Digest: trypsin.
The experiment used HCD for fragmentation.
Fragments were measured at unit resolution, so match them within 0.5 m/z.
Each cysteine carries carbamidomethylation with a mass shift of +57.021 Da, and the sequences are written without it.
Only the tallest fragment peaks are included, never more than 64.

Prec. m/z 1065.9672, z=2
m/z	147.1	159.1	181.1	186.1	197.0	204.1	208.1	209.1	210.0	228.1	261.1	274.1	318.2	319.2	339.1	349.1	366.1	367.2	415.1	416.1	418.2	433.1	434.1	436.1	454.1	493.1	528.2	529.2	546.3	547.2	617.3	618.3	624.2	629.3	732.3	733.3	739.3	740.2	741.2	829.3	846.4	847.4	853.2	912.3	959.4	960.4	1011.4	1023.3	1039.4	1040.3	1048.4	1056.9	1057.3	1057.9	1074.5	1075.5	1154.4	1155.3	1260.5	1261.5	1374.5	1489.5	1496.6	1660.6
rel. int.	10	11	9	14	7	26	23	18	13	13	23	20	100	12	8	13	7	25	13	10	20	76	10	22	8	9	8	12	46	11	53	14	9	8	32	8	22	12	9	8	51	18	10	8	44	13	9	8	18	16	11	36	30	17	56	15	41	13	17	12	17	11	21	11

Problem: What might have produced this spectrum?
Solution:
#1 QPGTSGNDNWDLNDALDGGGK - 99%

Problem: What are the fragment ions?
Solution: 147.1: y_1 | 159.1: Imm-W | 186.1: y_2-H2O | 204.1: y_2 | 208.1: b_2-H2O | 261.1: y_3 | 318.2: y_4 | 366.1: b_4-H2O | 367.2: b_4-NH3 | 415.1: y_5-H2O | 433.1: y_5 | 434.1: y_5 isotope | 454.1: b_5-NH3 | 528.2: b_6 | 529.2: y_6-NH3 | 546.3: y_6 | 547.2: y_6 isotope | 617.3: y_7 | 618.3: y_7 isotope | 624.2: b_7-H2O | 732.3: y_8 | 733.3: y_8 isotope | 739.3: b_8-H2O | 829.3: y_9-NH3 | 846.4: y_9 | 847.4: y_9 isotope | 853.2: b_9-H2O | 959.4: y_10 | 960.4: y_10 isotope | 1039.4: b_10-H2O | 1056.9: p-H2O 2+ | 1074.5: y_11 | 1075.5: y_11 isotope | 1154.4: b_11-H2O | 1155.3: b_11-H2O isotope | 1260.5: y_12 | 1261.5: y_12 isotope | 1374.5: y_13 | 1489.5: y_14 | 1496.6: b_14-H2O | 1660.6: y_16

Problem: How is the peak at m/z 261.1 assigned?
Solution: The signal at m/z 261.1 is annotated y_3: the last 3 residues (GGK), charge 1+.